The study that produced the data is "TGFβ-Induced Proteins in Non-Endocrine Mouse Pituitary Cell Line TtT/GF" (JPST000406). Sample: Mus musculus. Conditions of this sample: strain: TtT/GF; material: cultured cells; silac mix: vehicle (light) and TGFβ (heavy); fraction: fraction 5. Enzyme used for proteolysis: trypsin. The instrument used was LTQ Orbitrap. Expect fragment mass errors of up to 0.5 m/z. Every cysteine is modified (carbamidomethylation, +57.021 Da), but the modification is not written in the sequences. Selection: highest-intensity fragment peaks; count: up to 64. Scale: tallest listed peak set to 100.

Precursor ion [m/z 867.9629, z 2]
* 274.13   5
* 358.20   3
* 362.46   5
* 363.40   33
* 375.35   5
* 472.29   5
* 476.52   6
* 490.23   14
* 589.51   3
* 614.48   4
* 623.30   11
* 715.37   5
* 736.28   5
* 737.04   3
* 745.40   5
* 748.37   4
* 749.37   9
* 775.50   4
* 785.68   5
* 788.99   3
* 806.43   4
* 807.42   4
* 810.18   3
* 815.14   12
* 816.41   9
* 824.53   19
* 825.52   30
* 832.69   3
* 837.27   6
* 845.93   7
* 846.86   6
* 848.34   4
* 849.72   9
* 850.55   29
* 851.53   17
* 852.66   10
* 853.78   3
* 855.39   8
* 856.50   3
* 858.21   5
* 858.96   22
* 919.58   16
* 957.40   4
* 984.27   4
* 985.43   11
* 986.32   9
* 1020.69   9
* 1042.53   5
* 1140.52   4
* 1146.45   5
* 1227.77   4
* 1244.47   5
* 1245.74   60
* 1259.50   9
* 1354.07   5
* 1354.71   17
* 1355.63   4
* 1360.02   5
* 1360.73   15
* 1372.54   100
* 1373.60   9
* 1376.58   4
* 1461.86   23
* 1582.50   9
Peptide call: CITDPQTGLCLLPLK(+6) (confidence 0.99)
Modifications: a heavy SILAC label on K15; Molecular formula: C69[13C]6H129N19O23S2; Precursor error: -2.2 ppm; Intensity explained: 58%; Bond coverage: 9 of 14; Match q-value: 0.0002; Measured neutral mass: 1733.911 Da
Peak assignments:
b12 1372.54
y11 1245.74
y3 363.40
y13 1461.86
p-18(2+) 858.96
b12-18 1354.71
y8 919.58
y12 1360.73
b4 490.23
y11(2+) 623.30
y9 1020.69
b7 816.41
b12 iso1 1373.60
b11 1259.50
y6 749.37
b8-18 855.39
y4 476.52
b10 1146.45
b2 274.13
b6 715.37
b4-18 472.29
b3 375.35
y11-18 1227.77
y5 589.51